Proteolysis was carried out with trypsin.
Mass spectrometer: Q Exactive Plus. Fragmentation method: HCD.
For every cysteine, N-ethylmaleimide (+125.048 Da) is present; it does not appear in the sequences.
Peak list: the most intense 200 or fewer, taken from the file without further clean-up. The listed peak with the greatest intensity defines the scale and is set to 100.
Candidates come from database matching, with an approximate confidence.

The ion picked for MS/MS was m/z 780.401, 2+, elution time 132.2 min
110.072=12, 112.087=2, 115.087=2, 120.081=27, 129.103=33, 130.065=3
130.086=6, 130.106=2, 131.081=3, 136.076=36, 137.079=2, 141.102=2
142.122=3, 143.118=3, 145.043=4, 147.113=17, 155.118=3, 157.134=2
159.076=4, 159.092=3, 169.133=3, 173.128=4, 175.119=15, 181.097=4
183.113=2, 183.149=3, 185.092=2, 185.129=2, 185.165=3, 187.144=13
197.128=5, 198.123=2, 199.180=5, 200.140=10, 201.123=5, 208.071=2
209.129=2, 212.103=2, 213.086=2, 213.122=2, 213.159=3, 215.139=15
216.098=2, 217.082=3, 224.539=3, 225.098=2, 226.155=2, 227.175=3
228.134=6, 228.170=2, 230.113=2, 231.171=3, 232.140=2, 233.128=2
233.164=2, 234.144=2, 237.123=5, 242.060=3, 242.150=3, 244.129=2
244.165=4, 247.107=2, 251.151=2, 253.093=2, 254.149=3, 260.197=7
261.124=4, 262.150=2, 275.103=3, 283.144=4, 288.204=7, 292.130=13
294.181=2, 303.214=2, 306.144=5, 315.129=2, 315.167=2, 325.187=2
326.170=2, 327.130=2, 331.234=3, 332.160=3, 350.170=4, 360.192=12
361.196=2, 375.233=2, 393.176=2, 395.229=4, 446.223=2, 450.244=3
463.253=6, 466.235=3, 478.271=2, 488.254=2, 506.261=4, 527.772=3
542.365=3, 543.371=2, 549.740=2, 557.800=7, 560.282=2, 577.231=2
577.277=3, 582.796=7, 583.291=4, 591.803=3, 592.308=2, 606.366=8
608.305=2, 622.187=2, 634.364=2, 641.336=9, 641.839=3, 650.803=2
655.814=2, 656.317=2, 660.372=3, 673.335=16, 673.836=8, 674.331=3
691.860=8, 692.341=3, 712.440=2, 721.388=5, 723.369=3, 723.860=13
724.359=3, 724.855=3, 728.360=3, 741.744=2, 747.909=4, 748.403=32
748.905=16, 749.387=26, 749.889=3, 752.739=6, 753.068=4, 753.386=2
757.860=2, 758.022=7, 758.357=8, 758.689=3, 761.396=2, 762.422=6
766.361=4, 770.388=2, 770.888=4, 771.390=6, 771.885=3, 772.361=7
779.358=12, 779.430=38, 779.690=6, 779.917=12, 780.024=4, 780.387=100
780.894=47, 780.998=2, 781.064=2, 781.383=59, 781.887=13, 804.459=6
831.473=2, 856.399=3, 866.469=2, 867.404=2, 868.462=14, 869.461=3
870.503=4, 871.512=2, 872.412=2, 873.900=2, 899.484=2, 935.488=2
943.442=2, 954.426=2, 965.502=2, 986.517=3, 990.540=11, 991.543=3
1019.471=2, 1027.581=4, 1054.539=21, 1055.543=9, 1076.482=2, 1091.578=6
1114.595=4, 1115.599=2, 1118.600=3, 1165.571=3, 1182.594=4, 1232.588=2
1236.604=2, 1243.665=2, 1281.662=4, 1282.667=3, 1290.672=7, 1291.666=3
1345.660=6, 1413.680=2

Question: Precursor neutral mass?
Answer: 1558.787 Da, the result of (m/z minus 1.00728) times 2.

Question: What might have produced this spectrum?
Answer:
* ITYQWFDKM[+15.9949]ALK, probability 0.99

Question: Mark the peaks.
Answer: immonium Y 136.076 | y(1)-H2O+ 129.103 | parent-CH4SO++ 748.403 | immonium F 120.081 | y(8)+ 1054.539 | y(1)+ 147.113 | y(10)++ 673.335 | parent-CH4SO++ M+1 748.905 | b(2)+ 215.139 | y(7)+ 868.462 | y(11)++ 723.860 | a(2)+ 187.144 | b(3)-H2O+ 360.192 | y(8)-CH4SO+ 990.540 | y(10)-CH4SO++ 641.336 | y(8)+ M+1 1055.543 | y(10)++ M+1 673.836 | y(5)+ 606.366 | y(11)-CH4SO++ 691.860 | y(9)-H2O++ 582.796 | y(2)+ 260.197 | y(10)+ 1345.660 | y(1)-NH3+ 130.086 | parent-H2O++ 771.390 | y(7)-CH4SO+ 804.459 | y(6)+ 721.388 | b(2)-H2O+ 197.128 | y(9)+ 1182.594 | b(4)+ 506.261 | y(10)-CH4SO+ 1281.662 | y(9)-NH3++ 583.291 | y(11)++ M+2 724.855 | y(3)+ 331.234 | y(5)-CH4SO+ 542.365 | y(8)-CH4SO+ M+1 991.543 | y(7)+ M+1 869.461 | y(8)++ 527.772 | y(9)-NH3+ 1165.571 | y(11)++ M+1 724.359 | y(9)-CH4SO+ 1118.600 | y(10)-CH4SO+ M+1 1282.667 | y(9)++ 591.803 | b(5)+ 692.341 | immonium W 159.092 | int WFDK 577.277 | y(10)-CH4SO++ M+1 641.839 | y(4)+ 478.271 | y(9)++ M+1 592.308 | int TYQ 393.176 | b(11)+ 1413.680 | immonium Y M+1 137.079 | b(7)+ 954.426 | b(10)++ 650.803 | b(3)-H2O+ M+1 361.196 | y(1)-H2O+ M+1 130.106 | b(10)-CH4SO+ 1236.604 | y(5)-CH4SO+ M+1 543.371 | b(4)-H2O+ 488.254